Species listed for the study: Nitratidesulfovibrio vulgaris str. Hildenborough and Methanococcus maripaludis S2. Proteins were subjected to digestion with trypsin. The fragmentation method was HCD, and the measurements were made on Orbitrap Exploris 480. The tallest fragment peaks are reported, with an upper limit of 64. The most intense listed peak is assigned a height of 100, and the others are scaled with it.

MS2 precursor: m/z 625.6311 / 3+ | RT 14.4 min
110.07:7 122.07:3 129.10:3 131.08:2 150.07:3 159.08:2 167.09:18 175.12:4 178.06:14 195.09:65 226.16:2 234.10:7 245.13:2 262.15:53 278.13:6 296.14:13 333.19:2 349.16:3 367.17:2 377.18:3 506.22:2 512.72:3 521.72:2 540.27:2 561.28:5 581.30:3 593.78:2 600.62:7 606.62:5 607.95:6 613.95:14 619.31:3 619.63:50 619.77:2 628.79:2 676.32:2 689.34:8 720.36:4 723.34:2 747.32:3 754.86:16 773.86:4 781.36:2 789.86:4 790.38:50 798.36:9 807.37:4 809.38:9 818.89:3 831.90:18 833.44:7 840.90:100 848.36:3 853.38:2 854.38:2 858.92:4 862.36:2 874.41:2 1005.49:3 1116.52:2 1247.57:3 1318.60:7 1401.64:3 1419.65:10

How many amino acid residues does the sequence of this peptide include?
17 amino acid residues.

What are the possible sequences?
GHTAMSERGDLTLEDSR
Confidence: 0.99
Not ruled out: none

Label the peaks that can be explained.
{"110.07": "imm H", "167.09": "a2", "175.12": "y1", "195.09": "b2", "245.13": "y2-NH3", "262.15": "y2", "278.13": "b3-H2O", "296.14": "b3", "349.16": "b4-H2O", "367.17": "b4", "377.18": "y3", "506.22": "y4", "512.72": "b10-H2O(2+)", "521.72": "b10(2+)", "581.30": "y10(2+)", "606.62": "y16(3+)", "619.63": "prec-H2O(3+)", "628.79": "b12(2+)", "676.32": "b13-H2O(2+)", "689.34": "y12(2+)", "720.36": "y6", "754.86": "y13(2+)", "790.38": "y14(2+)", "798.36": "b15-H2O(2+)", "807.37": "b15(2+)", "831.90": "y15-H2O(2+)", "833.44": "y7", "840.90": "y15(2+)", "1005.49": "y9"}